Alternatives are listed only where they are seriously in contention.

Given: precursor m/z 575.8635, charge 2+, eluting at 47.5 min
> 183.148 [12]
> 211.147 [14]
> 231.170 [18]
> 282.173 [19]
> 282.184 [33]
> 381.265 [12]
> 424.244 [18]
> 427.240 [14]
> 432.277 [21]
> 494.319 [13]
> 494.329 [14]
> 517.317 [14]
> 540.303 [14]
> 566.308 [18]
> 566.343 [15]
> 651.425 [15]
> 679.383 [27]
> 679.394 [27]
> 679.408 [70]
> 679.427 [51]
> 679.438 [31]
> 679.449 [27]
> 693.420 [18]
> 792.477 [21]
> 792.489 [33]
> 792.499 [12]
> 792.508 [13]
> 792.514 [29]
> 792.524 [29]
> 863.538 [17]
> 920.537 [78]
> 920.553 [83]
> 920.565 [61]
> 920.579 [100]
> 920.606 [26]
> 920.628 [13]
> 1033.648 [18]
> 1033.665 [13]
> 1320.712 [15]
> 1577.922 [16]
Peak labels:
  183.15 a2
  211.15 b2
  231.17 y2
  494.33 b5
  679.41 b8
  792.50 b9
  863.54 b10
  920.55 b11
  1033.65 b12
Candidate: IPIAVGGALAGLV, 0.99
Mods: none
Chemical formula: C54H95N13O14
Error: +0.3 ppm
Explained intensity: 24%
Bonds covered: 7 of 12
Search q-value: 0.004
Source protein: Lysosome-associated membrane glycoprotein 1 (LAMP1, P11279)
Location: 384-396
Organism: Homo sapiens
Measured neutral mass: 1149.712 Da
Stretches of unproven order: I1-P2, I3-V5, G6-A8

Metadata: The analysed material came from Homo sapiens. Experimental condition: run type: fraction series; strain: IHW09043; material: HLA-homozygous B lymphoblastoid cells; medium: RPMI with 15% fetal bovine serum and sodium pyruvate; extract: HLA-DQ-bound peptides (SPVL3 antibody affinity eluate); fraction: RP-HPLC fraction 26. Proteolytic digestion was not part of the sample preparation. Mass spectrometer used: TripleTOF 5600.